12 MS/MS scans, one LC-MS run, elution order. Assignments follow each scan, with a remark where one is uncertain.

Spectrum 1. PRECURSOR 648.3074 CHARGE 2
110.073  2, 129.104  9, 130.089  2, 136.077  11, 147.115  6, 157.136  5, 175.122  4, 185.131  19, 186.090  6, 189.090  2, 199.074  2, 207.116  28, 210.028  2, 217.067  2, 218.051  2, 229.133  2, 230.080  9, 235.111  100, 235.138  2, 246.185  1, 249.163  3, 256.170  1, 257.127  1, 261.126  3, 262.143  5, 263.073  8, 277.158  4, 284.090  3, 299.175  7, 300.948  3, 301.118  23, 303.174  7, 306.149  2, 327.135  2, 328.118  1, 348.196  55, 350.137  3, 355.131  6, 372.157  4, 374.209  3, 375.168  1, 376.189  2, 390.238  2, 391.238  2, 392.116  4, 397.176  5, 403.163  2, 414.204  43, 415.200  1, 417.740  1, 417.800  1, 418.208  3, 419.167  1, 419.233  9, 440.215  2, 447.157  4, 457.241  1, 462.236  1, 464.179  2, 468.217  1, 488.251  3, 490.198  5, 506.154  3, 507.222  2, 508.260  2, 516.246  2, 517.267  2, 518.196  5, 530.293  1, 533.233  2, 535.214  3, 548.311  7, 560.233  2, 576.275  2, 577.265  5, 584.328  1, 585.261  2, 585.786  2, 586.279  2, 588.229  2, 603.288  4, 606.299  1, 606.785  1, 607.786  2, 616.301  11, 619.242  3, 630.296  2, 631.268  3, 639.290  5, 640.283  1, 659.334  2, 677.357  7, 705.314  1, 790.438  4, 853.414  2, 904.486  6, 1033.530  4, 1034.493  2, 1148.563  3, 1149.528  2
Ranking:
- M[Oxidation]DENLEGTKDK: highly likely, 90%
Explained peaks: 129.104 is y1-H2O; 130.089 is y1-NH3; 147.115 is y1; 199.074 is b2-CH4SO; 262.143 is y2; 263.073 is b2; 328.118 is b3-CH4SO; 390.238 is y3; 392.116 is b3; 506.154 is b4; 508.260 is y9-H2O^2; 517.267 is y9^2; 530.293 is y5-H2O; 548.311 is y5; 616.301 is precursor-CH4SO^2; 619.242 is b5; 639.290 is precursor-H2O^2; 659.334 is y6-H2O; 677.357 is y6; 790.438 is y7; 904.486 is y8; 1033.530 is y9; 1148.563 is y10

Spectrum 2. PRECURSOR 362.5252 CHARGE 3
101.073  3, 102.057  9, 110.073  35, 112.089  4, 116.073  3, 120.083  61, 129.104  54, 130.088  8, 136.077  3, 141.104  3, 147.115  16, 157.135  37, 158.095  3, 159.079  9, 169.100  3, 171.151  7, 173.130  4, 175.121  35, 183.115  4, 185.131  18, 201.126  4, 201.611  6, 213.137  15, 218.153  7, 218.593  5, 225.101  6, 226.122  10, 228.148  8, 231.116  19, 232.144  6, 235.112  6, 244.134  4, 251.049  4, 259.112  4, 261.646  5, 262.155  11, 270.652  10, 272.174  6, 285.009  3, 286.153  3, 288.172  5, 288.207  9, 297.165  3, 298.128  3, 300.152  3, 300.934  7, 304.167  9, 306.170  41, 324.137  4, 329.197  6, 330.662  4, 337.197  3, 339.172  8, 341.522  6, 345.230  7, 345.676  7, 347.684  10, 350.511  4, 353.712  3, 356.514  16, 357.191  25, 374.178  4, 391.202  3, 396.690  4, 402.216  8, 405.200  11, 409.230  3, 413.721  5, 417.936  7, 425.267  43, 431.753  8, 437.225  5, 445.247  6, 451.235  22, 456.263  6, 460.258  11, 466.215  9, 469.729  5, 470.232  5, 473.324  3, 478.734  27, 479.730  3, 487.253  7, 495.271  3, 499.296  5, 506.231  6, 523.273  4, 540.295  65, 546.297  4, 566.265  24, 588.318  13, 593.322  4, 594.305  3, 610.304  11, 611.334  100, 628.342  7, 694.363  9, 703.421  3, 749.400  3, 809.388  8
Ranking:
- KFDKDFER with an M+1 precursor: almost certain, 99%
Explained peaks: 102.057 is immonium E; 112.089 is immonium R-NH3; 120.083 is immonium F; 158.095 is y1-NH3; 175.121 is y1; 226.122 is y3^2; 286.153 is y2-H2O; 304.167 is y2; 339.172 is y5-NH3^2; 347.684 is y5^2; 356.514 is precursor-NH3^3; 374.178 is b3-NH3; 391.202 is b3; 396.690 is y6-NH3^2; 405.200 is y6^2; 451.235 is y3; 469.729 is y7-H2O^2; 470.232 is y7-H2O^2 isotope; 478.734 is y7^2; 506.231 is int FDKD; 566.265 is y4; 694.363 is y5; 809.388 is y6

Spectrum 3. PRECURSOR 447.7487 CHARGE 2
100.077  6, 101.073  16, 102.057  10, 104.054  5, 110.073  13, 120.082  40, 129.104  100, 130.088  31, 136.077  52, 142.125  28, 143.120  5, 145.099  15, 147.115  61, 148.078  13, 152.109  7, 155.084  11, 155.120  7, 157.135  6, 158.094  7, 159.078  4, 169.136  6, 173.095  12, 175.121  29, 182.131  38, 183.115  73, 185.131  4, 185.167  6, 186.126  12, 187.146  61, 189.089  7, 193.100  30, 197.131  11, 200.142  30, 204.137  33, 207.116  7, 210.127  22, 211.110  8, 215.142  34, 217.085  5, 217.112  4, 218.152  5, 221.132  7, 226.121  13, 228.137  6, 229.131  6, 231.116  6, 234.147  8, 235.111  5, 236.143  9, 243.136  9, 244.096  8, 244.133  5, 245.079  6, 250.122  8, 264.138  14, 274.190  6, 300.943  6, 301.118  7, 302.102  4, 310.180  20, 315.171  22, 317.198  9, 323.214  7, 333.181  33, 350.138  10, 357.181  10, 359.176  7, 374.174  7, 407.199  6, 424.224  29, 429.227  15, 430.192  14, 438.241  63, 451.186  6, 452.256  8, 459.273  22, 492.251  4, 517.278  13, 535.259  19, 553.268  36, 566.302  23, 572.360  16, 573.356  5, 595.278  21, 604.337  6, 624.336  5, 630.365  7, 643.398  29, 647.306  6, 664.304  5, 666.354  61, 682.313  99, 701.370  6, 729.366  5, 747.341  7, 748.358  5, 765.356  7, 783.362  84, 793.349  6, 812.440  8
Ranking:
- VQIENYK with an M+1 precursor: more likely than not, 80%
- QVIENYK with an M+1 precursor: less likely, 15%
The order of two neighbouring residues is in doubt.
Explained peaks (first sequence): 101.073 is immonium Q; 102.057 is immonium E; 129.104 is y1-H2O; 130.088 is y1-NH3; 136.077 is immonium Y; 147.115 is y1; 200.142 is a2; 210.127 is b2-H2O; 211.110 is b2-NH3; 228.137 is b2; 310.180 is y2; 323.214 is b3-H2O; 357.181 is int IEN; 407.199 is y3-NH3; 424.224 is y3; 438.241 is precursor-H2O^2; 452.256 is b4-H2O; 535.259 is y4-H2O; 553.268 is y4; 566.302 is b5-H2O; 666.354 is y5; 729.366 is b6-H2O

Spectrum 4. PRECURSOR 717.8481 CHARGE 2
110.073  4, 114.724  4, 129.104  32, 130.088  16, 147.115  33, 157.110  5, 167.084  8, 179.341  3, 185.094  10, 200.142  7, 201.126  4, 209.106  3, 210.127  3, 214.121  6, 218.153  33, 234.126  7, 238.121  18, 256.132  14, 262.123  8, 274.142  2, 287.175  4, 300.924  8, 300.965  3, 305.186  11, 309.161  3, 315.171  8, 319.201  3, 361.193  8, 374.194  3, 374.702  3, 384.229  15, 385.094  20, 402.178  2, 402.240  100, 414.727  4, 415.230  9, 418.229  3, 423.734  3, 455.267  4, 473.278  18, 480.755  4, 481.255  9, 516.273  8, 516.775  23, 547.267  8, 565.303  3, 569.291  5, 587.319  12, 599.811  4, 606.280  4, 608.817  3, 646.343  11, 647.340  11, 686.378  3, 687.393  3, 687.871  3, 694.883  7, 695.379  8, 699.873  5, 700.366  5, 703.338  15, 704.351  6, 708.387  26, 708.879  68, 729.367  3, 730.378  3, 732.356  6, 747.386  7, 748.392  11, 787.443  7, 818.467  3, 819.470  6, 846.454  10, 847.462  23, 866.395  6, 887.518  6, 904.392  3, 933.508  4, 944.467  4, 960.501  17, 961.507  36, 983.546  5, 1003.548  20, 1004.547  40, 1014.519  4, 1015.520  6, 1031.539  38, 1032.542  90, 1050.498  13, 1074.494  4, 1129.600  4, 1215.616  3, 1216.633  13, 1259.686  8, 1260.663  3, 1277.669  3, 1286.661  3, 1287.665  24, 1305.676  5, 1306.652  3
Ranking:
- NFVAHYPN[Deamidated]GDTAK: more likely than not, 75%
- something unlisted: less likely, 25%
Explained peaks: 110.073 is immonium H; 129.104 is y1-H2O; 130.088 is y1-NH3; 147.115 is y1; 200.142 is y2-H2O; 201.126 is y2-NH3; 218.153 is y2; 234.126 is a2; 262.123 is b2; 319.201 is y3; 361.193 is b3; 569.291 is b5; 606.280 is y6; 703.338 is y7; 732.356 is b6; 866.395 is y8; 1074.494 is y10

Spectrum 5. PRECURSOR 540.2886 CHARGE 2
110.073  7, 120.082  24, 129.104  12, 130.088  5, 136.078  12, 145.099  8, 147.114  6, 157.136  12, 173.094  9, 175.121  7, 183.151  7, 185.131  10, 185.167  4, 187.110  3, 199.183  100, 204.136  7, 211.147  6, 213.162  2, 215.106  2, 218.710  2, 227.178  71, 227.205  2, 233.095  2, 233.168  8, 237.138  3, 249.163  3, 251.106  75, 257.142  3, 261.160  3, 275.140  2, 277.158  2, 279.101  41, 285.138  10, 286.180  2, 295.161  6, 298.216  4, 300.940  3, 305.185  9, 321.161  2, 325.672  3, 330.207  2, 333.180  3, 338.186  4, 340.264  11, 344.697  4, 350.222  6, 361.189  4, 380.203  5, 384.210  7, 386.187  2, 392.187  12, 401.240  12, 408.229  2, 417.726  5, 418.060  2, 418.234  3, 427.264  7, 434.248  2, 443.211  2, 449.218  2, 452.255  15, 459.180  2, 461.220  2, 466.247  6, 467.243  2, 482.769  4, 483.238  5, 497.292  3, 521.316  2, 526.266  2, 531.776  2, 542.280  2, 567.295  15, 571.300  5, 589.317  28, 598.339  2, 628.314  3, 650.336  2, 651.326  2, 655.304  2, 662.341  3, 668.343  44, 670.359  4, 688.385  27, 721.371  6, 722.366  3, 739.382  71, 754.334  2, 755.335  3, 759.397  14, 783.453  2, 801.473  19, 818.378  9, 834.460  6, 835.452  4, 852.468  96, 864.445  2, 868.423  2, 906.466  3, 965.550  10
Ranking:
- DYLVHFTGK: almost certain, 99%
Explained peaks: 110.073 is immonium H; 120.082 is immonium F; 129.104 is y1-H2O; 130.088 is y1-NH3; 136.078 is immonium Y; 147.114 is y1; 187.110 is y2-NH3; 204.136 is y2; 251.106 is a2; 279.101 is b2; 295.161 is y5^2; 305.185 is y3; 344.697 is y6^2; 350.222 is int LVH; 384.210 is int VHF; 386.187 is int HFT; 392.187 is b3; 401.240 is y7^2; 434.248 is y4-H2O; 443.211 is int HFTG; 452.255 is y4; 482.769 is y8^2; 497.292 is int LVHF; 531.776 is precursor-NH3^2; 571.300 is y5-H2O; 589.317 is y5; 628.314 is b5; 688.385 is y6; 783.453 is y7-H2O; 801.473 is y7

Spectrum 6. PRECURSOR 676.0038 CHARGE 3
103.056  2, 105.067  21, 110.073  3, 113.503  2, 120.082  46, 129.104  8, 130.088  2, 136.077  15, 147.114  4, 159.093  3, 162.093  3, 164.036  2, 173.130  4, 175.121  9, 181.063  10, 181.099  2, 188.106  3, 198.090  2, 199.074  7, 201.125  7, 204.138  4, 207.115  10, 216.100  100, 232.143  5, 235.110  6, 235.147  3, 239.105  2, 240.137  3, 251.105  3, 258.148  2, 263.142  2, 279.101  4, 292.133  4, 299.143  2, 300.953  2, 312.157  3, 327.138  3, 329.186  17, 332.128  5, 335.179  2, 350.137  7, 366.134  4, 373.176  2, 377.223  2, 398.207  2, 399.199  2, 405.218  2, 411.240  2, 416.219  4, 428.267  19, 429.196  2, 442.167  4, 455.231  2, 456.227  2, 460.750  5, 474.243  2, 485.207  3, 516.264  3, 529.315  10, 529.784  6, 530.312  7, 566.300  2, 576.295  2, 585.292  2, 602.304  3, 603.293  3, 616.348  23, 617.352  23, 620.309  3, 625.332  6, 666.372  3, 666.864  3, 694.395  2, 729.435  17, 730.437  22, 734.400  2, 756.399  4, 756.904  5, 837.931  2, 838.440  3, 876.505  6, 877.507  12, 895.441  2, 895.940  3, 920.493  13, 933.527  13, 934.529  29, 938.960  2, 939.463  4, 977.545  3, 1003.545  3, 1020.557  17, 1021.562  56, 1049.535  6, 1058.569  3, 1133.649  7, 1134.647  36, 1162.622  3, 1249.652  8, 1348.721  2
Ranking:
- FSDYYVSIEPEKLYDR with an M+2 precursor: almost certain, 99%
Explained peaks: 120.082 is immonium F; 136.077 is immonium Y; 175.121 is y1; 207.115 is a2; 235.110 is b2; 332.128 is b3-H2O; 350.137 is b3; 366.134 is int SDY; 442.167 is int DYY; 460.750 is y7^2; 516.264 is y8-H2O^2; 566.300 is y4; 625.332 is y10^2; 694.395 is y5; 756.399 is y12^2; 756.904 is y12^2 isotope; 837.931 is y13^2; 838.440 is y13^2 isotope; 895.441 is y14^2; 895.940 is y14^2 isotope; 920.493 is y7; 938.960 is y15^2; 939.463 is y15^2 isotope; 1049.535 is y8; 1162.622 is y9; 1249.652 is y10; 1348.721 is y11

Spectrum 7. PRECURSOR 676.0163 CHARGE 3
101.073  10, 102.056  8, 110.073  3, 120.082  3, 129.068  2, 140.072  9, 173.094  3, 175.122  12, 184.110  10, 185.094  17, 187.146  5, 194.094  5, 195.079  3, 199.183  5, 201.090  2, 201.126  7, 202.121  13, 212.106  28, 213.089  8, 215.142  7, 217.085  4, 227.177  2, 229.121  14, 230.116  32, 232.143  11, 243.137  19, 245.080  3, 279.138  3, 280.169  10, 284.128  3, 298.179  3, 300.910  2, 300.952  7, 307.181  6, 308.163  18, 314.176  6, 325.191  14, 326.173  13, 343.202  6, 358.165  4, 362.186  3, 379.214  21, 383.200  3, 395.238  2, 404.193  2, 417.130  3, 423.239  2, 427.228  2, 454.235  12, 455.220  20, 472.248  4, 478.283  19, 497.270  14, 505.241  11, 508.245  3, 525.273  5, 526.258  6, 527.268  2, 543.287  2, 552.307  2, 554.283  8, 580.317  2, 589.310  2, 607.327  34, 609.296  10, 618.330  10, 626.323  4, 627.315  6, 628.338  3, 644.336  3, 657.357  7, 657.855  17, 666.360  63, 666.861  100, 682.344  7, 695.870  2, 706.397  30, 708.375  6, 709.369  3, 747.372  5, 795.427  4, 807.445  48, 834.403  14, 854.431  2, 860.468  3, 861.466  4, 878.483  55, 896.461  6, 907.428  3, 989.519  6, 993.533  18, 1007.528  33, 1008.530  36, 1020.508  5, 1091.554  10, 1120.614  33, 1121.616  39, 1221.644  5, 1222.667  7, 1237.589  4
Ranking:
- DLLTHPDDLAVSEITNDR with an M+2 precursor: highly likely, 90%
Explained peaks: 102.056 is immonium E; 110.073 is immonium H; 175.122 is y1; 201.126 is a2; 229.121 is b2; 404.193 is y3; 505.241 is y4; 580.317 is b5; 618.330 is y5; 747.372 is y6; 834.403 is y7; 907.428 is b8; 1020.508 is b9; 1091.554 is b10

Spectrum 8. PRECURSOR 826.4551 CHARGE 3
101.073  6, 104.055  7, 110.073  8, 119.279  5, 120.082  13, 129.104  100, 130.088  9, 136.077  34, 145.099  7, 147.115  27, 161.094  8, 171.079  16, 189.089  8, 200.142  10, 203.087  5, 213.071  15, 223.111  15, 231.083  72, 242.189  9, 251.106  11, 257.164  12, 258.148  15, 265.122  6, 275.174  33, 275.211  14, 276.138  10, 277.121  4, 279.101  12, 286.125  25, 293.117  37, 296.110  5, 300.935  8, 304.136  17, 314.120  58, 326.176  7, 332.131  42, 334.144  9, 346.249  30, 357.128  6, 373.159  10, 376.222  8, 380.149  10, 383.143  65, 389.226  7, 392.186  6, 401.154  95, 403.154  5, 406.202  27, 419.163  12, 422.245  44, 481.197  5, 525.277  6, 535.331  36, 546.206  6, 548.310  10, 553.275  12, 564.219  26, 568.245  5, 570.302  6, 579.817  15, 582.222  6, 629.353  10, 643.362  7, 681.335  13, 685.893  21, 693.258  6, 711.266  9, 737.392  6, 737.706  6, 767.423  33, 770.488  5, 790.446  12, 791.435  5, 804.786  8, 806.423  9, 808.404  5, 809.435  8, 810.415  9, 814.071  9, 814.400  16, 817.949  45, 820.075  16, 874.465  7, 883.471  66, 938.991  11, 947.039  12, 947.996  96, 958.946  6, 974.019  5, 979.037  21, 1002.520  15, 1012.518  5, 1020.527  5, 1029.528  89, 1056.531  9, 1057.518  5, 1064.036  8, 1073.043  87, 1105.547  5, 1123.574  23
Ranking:
- YDIKPLVTLSHYEM[Oxidation]PIALTQK with an M+1 precursor: more likely than not, 70%
- something unlisted: less likely, 30%
Explained peaks: 101.073 is immonium Q; 104.055 is immonium M; 110.073 is immonium H; 129.104 is y1-H2O; 130.088 is y1-NH3; 136.077 is immonium Y; 147.115 is y1; 251.106 is a2; 257.164 is y2-H2O; 258.148 is y2-NH3; 275.174 is y2; 279.101 is b2; 376.222 is y3; 392.186 is b3; 770.488 is y7; 804.786 is precursor-CH4SO^3; 947.039 is y17-CH4SO^2; 979.037 is y17^2

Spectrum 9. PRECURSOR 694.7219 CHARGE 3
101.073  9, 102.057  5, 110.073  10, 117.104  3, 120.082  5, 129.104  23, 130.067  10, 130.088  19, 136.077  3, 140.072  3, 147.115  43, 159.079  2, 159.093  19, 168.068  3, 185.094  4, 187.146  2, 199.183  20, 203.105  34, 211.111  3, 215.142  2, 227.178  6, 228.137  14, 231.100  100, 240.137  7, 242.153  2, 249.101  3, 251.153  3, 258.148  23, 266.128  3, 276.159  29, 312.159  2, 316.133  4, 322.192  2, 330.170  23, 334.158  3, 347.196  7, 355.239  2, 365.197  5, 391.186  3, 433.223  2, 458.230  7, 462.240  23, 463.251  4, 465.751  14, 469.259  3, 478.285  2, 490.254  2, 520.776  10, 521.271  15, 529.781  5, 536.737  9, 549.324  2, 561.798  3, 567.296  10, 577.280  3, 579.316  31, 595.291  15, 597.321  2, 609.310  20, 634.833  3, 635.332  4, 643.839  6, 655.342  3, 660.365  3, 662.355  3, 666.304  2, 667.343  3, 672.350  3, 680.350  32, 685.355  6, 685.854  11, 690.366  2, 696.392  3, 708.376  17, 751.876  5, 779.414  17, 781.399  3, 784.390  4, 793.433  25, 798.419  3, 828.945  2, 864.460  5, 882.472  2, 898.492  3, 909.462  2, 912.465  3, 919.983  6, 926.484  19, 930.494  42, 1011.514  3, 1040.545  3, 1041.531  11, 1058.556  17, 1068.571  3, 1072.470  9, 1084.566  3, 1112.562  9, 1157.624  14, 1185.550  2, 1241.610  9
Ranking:
- LLQAYGIHQVDLAGIVDEK: almost certain, 99%
Explained peaks: 101.073 is immonium Q; 102.057 is immonium E; 110.073 is immonium H; 129.104 is y1-H2O; 130.067 is y2-NH3^2; 130.088 is y1-NH3; 136.077 is immonium Y; 147.115 is y1; 199.183 is a2; 227.178 is b2; 242.153 is int LAG; 258.148 is y2-H2O; 276.159 is y2; 355.239 is b3; 365.197 is int HQV; 391.186 is y3; 478.285 is int IHQV; 490.254 is y4; 660.365 is y6; 662.355 is y12^2; 828.945 is y15^2; 864.460 is y16^2; 919.983 is y17-NH3^2

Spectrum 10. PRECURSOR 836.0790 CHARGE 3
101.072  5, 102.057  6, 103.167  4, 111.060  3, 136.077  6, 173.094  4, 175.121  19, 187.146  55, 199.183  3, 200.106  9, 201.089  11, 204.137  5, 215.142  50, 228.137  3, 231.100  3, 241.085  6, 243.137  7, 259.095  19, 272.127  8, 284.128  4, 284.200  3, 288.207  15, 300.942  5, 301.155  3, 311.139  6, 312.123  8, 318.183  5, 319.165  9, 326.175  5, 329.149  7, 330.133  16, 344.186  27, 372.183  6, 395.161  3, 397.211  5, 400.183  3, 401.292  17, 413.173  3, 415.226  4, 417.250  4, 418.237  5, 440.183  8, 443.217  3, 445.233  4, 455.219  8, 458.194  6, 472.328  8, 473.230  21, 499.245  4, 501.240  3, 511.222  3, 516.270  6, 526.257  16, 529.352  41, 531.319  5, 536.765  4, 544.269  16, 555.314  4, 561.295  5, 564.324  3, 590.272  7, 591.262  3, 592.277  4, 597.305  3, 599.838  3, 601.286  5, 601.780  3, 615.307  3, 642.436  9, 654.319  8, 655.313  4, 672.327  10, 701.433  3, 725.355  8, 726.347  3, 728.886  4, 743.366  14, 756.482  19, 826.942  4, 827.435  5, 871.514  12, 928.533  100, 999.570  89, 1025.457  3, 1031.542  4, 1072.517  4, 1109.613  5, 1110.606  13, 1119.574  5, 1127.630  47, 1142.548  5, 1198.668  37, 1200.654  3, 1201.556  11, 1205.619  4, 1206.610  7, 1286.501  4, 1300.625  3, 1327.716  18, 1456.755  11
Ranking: no reliable match

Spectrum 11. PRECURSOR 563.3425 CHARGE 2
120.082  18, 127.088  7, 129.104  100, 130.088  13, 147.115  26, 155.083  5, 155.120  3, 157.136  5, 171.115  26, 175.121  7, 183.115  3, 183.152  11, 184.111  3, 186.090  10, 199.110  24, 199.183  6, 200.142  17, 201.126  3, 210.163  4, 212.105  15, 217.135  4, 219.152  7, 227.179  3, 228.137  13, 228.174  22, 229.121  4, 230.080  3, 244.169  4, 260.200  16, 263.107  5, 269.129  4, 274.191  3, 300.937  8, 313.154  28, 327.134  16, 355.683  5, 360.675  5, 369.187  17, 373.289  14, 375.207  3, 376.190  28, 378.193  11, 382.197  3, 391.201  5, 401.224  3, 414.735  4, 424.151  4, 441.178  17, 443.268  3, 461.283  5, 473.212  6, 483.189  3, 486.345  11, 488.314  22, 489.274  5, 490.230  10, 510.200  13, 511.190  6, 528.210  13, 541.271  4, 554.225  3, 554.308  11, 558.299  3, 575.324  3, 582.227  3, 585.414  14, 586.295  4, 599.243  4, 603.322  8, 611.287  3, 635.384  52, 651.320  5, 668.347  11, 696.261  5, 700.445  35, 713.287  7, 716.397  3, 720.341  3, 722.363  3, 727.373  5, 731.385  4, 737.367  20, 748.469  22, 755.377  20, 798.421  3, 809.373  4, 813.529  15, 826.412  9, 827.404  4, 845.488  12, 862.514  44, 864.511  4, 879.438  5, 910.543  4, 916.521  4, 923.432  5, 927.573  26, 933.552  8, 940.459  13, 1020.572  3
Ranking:
- [Delta:H(2)C(2)]-TANIDVLVVR: more likely than not, 80%
- something unlisted: less likely, 20%
Explained peaks: 171.115 is a2; 175.121 is y1; 199.110 is b2; 274.191 is y2; 313.154 is b3; 486.345 is y4; 541.271 is b5; 585.414 is y5; 700.445 is y6; 813.529 is y7; 910.543 is y8-NH3; 927.573 is y8; 933.552 is b9-H2O

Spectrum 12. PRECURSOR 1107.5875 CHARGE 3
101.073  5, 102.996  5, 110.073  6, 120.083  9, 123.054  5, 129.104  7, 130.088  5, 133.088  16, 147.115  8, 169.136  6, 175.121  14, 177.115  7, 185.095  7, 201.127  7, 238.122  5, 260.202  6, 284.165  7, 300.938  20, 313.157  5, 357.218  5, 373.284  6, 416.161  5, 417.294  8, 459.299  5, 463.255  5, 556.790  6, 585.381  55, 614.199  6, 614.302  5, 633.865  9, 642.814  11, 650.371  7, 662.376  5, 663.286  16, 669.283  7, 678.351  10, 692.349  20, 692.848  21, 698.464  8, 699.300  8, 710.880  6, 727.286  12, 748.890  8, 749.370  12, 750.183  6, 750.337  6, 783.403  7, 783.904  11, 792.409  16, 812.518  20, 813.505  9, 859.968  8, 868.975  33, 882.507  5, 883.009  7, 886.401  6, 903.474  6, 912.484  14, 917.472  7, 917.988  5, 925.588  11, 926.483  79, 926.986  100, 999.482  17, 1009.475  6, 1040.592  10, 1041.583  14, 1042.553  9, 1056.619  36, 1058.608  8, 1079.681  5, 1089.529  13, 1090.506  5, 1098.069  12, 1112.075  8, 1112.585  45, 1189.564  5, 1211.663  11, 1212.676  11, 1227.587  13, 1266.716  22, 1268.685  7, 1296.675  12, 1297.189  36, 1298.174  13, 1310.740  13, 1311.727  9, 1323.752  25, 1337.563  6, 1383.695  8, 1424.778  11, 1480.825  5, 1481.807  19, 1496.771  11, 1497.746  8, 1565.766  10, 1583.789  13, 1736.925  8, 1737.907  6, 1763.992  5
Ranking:
- DYHGLYHILN[Deamidated]GVISPSAGTGPEDINLPSLIR with an M+1 precursor: highly likely, 90%
Explained peaks: 110.073 is immonium H; 175.121 is y1; 313.157 is int PSAG; 357.218 is int GVIS; 416.161 is b3; 556.790 is b9^2; 585.381 is y5; 614.302 is b10^2; 633.865 is y11^2; 642.814 is b11^2; 662.376 is y12^2; 692.349 is b12^2; 692.848 is b12^2 isotope; 698.464 is y6; 748.890 is b13^2; 783.403 is b14-H2O^2; 783.904 is b14-NH3^2; 792.409 is b14^2; 812.518 is y7; 859.968 is y17-H2O^2; 868.975 is y17^2; 886.401 is b7; 903.474 is y18-H2O^2; 912.484 is y18^2; 925.588 is y8; 999.482 is b8; 1112.585 is b9; 1189.564 is b23-NH3^2; 1227.587 is b10; 1266.716 is y11; 1323.752 is y12; 1383.695 is b12; 1424.778 is y13; 1481.807 is y14; 1496.771 is b13; 1583.789 is b14; 1736.925 is y17

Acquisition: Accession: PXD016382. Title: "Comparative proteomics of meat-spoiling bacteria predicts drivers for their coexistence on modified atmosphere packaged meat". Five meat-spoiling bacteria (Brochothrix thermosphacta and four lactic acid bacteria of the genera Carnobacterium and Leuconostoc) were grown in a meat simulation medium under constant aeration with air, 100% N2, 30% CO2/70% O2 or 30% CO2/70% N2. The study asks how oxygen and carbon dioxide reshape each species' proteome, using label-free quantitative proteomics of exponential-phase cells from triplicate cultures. Sample details: material: bacterial cells; medium: meat simulation medium; time: exponential growth phase. Enzymatic digestion was performed using trypsin. Spectra were acquired by HCD fragmentation; the instrument was Q Exactive HF-X.